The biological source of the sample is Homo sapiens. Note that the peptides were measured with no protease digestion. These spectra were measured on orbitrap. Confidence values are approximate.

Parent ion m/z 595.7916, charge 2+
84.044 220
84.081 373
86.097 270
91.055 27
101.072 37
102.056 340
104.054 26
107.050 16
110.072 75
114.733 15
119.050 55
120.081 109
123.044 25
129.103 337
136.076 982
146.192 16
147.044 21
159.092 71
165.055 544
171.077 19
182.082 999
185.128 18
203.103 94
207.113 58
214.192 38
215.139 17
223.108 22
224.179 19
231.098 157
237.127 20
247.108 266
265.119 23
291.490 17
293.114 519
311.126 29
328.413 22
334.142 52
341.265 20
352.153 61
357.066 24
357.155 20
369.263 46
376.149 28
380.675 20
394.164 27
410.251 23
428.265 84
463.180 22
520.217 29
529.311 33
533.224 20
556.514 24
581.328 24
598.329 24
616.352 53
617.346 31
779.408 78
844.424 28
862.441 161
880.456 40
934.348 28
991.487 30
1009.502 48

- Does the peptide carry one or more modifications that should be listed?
  The answer is no.

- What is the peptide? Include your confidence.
    KIWTSYTEY 99%

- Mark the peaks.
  {"182.082": "y_1", "136.076": "imm Y", "293.114": "y_2-H2O", "84.081": "imm K-NH3", "102.056": "imm E", "86.097": "imm L/I", "247.108": "YT-H2O internal", "84.044": "imm E-H2O", "862.441": "b_7-H2O", "231.098": "TE internal", "203.103": "TE-CO internal", "428.265": "b_3", "779.408": "b_6", "159.092": "imm W", "352.153": "TSY internal", "616.352": "b_5", "334.142": "TSY-H2O internal", "1009.502": "b_8", "880.456": "b_7", "214.192": "a_2", "529.311": "b_4", "991.487": "b_8-H2O", "311.126": "y_2", "394.164": "y_3-H2O", "598.329": "b_5-H2O", "410.251": "b_3-H2O", "265.119": "YT internal", "224.179": "b_2-H2O"}

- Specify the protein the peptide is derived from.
  BTB/POZ domain-containing protein KCTD12 (KCTD12, Q96CX2), residues 312 to 320.